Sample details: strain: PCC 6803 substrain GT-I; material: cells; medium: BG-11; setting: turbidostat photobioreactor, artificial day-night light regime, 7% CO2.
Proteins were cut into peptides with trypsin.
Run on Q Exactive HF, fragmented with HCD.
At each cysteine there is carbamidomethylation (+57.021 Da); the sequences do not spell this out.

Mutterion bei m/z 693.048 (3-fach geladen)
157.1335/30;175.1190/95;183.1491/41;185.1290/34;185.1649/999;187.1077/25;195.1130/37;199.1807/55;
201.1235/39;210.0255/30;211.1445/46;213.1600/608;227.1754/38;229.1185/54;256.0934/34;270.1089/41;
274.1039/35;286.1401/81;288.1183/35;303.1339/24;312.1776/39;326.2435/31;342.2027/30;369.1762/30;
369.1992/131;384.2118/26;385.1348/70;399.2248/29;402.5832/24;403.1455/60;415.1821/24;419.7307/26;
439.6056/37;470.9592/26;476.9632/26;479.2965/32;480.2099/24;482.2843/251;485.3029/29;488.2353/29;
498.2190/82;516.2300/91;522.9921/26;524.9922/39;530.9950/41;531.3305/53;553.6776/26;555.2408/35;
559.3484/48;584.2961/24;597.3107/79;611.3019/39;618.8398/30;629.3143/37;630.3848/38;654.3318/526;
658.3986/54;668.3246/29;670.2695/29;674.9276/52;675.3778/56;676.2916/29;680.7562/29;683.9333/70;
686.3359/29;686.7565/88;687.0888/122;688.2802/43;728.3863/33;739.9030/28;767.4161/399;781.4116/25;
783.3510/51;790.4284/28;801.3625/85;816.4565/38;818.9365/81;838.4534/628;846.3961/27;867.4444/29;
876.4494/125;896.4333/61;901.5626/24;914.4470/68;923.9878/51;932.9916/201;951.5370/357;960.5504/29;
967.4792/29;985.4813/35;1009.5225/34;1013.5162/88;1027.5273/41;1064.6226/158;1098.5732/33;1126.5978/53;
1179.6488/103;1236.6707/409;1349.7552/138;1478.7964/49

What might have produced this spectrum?
VILDGTELGDLLALGDIGHR
How sure: 0.99

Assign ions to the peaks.
175.12 -> y1 | 312.18 -> y2 | 369.20 -> y3 | 482.28 -> y4 | 597.31 -> y5 | 654.33 -> y6 | 767.42 -> y7 | 384.21 -> y7++ | 838.45 -> y8 | 419.73 -> y8++ | 951.54 -> y9 | 1064.62 -> y10 | 1179.65 -> y11 | 1236.67 -> y12 | 618.84 -> y12++ | 1349.76 -> y13 | 675.38 -> y13++ | 1478.80 -> y14 | 739.90 -> y14++ | 790.43 -> y15++ | 818.94 -> y16++ | 876.45 -> y17++ | 932.99 -> y18++ | 213.16 -> b2 | 326.24 -> b3 | 728.39 -> b7 | 1013.52 -> b10 | 1126.60 -> b11 | 867.44 -> y17-H2O++ | 923.99 -> y18-H2O++ | 185.16 -> a2 | 157.13 -> internal LA-CO | 185.13 -> internal LA | 199.18 -> internal IL-CO | 201.12 -> internal LD-CO | 227.18 -> internal IL | 229.12 -> internal LD | 256.09 -> internal DGT-H2O | 270.11 -> internal GTE-H2O | 274.10 -> internal DGT | 286.14 -> internal LDG | 288.12 -> internal GTE | 342.20 -> internal ILD | 399.22 -> internal ILDG | 403.15 -> internal DGTE | 415.18 -> internal ELGD

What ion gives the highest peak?
The ion observed at m/z 185.1649 is a2. It represents the first 2 residues (VI), charge 1+, minus CO.

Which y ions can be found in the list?
y1, y2, y3, y4, y5, y6, y7, y8, y9, y10, y11, y12, y13, y14, y15, y16, y17 and y18.